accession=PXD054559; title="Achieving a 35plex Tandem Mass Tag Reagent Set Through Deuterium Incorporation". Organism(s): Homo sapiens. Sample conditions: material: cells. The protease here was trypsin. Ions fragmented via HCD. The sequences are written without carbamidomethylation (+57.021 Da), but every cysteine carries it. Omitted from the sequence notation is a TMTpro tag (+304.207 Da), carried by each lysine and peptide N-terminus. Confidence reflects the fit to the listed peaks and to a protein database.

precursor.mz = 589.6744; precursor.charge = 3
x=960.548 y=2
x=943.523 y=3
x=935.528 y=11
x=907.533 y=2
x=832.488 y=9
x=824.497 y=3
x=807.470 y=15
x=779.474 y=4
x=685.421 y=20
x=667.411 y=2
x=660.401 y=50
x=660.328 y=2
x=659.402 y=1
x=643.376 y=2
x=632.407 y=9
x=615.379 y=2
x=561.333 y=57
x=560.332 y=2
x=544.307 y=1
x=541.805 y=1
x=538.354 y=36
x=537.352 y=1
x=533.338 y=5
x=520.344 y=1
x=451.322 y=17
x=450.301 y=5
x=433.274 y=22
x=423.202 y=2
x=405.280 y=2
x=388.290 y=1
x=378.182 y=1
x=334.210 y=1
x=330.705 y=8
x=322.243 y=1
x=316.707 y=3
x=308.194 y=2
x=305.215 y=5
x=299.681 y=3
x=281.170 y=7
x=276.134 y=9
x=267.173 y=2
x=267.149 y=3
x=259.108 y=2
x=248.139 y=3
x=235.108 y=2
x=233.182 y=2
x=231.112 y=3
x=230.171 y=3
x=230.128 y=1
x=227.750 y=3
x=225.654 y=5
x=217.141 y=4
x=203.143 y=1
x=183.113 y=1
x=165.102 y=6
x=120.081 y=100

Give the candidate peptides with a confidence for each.
1) QQVFQFFSK (prob. 99%)

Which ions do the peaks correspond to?
mz,ion
120.081,Imm-F
235.108,internal-FS
248.139,internal-FQ-CO
276.134,internal-FQ
305.215,cleaved tag
334.210,y3-H2O^2+
405.280,a1
423.202,internal-FQF
433.274,b1
451.322,y1
520.344,y2-H2O
533.338,a2
538.354,y2
544.307,b2-NH3
561.333,b2
632.407,a3
643.376,b3-NH3
660.401,b3
667.411,y3-H2O
685.421,y3
779.474,a4
807.470,b4
832.488,y4
907.533,a5
935.528,b5
943.523,y5-NH3
960.548,y5